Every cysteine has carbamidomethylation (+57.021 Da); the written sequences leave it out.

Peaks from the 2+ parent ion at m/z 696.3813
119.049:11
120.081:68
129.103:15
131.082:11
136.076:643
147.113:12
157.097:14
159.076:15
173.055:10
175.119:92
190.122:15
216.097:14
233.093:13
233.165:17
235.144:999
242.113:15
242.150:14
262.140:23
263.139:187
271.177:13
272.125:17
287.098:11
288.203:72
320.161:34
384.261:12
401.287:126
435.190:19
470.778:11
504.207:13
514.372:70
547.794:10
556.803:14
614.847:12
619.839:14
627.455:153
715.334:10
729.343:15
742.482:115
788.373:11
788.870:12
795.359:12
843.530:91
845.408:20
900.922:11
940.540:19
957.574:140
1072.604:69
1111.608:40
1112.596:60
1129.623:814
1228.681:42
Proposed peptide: YVGDNTDLIILR
ID confidence: near certain, 99%
Calculated mass: 1390.7456 Da | Share of listed intensity explained: 92% | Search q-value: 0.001 | From protein: Adenylosuccinate lyase (ADSL, P30566) | Protein's organism: Homo sapiens | Precursor neutral mass: 1390.748 Da
Fragment annotation:
  235.144 a2
  1129.623 y10
  136.076 Imm-Y
  263.139 b2
  627.455 y5
  957.574 y8
  401.287 y3
  742.482 y6
  175.119 y1
  843.530 y7
  288.203 y2
  514.372 y4
  1072.604 y9
  1112.596 y10-NH3
  1228.681 y11
  1111.608 y10-H2O
  320.161 b3
  940.540 y8-NH3
  435.190 b4
  272.125 internal-VGD
  129.103 internal-VG-CO
  216.097 internal-NT
  157.097 internal-VG
  556.803 y10-NH3(2+)
  271.177 y2-NH3
  614.847 y11(2+)
  384.261 y3-NH3
  470.778 y8-NH3(2+)
  287.098 internal-GDN
  173.055 internal-GD

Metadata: The biological material was derived from Homo sapiens. Protease: trypsin. Recorded with HCD fragmentation (instrument: Q Exactive).